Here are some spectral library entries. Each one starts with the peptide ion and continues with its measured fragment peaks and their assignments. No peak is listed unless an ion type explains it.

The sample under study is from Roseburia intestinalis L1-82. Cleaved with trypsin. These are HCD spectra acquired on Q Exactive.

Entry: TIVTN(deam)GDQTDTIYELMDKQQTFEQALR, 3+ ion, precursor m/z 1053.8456
217.08(30.4) "TN(deam) internal"
230.11(17.7) "QT internal"
244.09(13.8) "DQ internal"
244.13(13.5) "DK internal"
274.10(11.5) "TN(deam)G internal"
277.15(13.5) "IY internal"
288.08(12.8) "N(deam)GD internal"
288.20(22.5) "y2+"
293.11(13.5) "YE internal"
296.20(12.6) "b3-H2O+"
298.14(25.6) "VTN(deam)-H2O internal"
314.21(60.3) "b3+"
316.15(15.1) "VTN(deam) internal"
359.24(25.6) "y3+"
389.13(18.4) "TN(deam)GD internal"
415.25(17.7) "b4+"
416.14(15.2) "N(deam)GDQ internal"
487.30(41.2) "y4+"
616.34(30.8) "y5+"
624.84(11.0) "y10++"
763.41(33.2) "y6+"
804.41(16.9) "y13++"
864.45(40.6) "y7+"
950.47(29.1) "y15++"
992.52(60.5) "y8+"
1007.01(12.5) "y16++"
1057.53(44.3) "y17++"
1115.05(29.1) "y18++"
1120.57(58.5) "y9+"
1165.58(26.4) "y19++"
1166.07(42.8) "y19++ 13C"
1221.09(25.0) "y20-NH3++"
1229.60(29.0) "y20++"
1248.67(79.5) "y10+"
1307.11(14.5) "y22-NH3++"
1315.62(75.3) "y22++"
1363.70(58.2) "y11+"
1373.14(36.4) "y23++"
1414.65(14.8) "y24-H2O++"
1423.66(100.0) "b13+"
1464.68(10.2) "y25-NH3++"
1473.20(29.4) "y25++"
1473.70(63.4) "y25++ 13C"
1494.74(60.9) "y12+"
1607.82(47.5) "y13+"
1736.86(41.4) "y14+"
1899.92(71.7) "y15+"
2013.02(13.8) "y16+"
2114.04(19.1) "y17+"
How sure: 98%

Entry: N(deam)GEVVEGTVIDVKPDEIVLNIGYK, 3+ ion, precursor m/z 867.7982
183.11(6.1) "TV-H2O internal"
187.07(6.2) "GE internal"
199.14(5.3) "VV internal"
201.12(10.1) "TV internal"
228.13(5.5) "LN internal"
228.17(4.6) "VK internal"
229.12(17.5) "EV internal"
240.13(10.7) "GTV-H2O internal"
258.14(3.6) "GTV internal"
270.11(4.5) "EGT-H2O internal"
274.10(12.8) "a3+"
284.09(10.7) "b3-H2O+"
286.14(6.0) "GEV internal"
288.12(5.2) "EGT internal"
302.10(100.0) "b3+"
310.18(5.6) "y2+"
328.19(11.2) "EVV internal"
341.18(7.9) "KPD internal"
342.13(5.6) "PDE internal"
367.20(16.3) "y3+"
373.17(23.5) "a4+"
383.16(9.7) "b4-H2O+"
387.19(11.6) "VEGT internal"
401.17(45.0) "b4+"
455.21(12.7) "PDEI internal"
472.24(12.3) "a5+"
480.28(8.7) "y4+"
500.24(10.7) "b5+"
554.28(4.8) "PDEIV internal"
594.32(12.8) "y5+"
629.28(3.8) "b6+"
694.89(3.7) "y12++"
695.39(3.7) "y12++ 13C"
707.41(10.0) "y6+"
801.94(3.8) "y14++"
806.48(7.8) "y7+"
987.05(9.1) "y18++"
1048.60(4.3) "y9+"
1051.57(9.0) "y19++"
1052.08(13.3) "y19++ 13C"
1101.11(9.3) "y20++"
1260.68(49.5) "y11+"
1388.78(12.1) "y12+"
1487.84(7.7) "y13+"
1602.88(7.2) "y14+"
1715.96(4.6) "y15+"
How sure: 95%

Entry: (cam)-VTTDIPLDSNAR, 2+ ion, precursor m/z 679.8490
129.10(100.0) "a1+"
175.12(8.3) "y1+"
217.08(2.4) "TD internal"
230.15(15.1) "a2+"
240.13(9.0) "b2-H2O+"
258.14(20.2) "b2+"
318.13(3.2) "TTD internal"
326.17(2.0) "DIP internal"
341.18(4.1) "b3-H2O+"
386.70(2.2) "y7++"
447.23(14.6) "y4+"
456.21(4.7) "b4-H2O+"
474.22(17.3) "b4+"
562.26(2.8) "y5+"
675.34(2.3) "y6+"
755.37(2.2) "y7-NH3+"
772.39(51.3) "y7+"
885.48(13.3) "y8+"
1000.50(7.0) "y9+"
1101.55(17.8) "y10+"
1202.60(7.1) "y11+"
How sure: 85%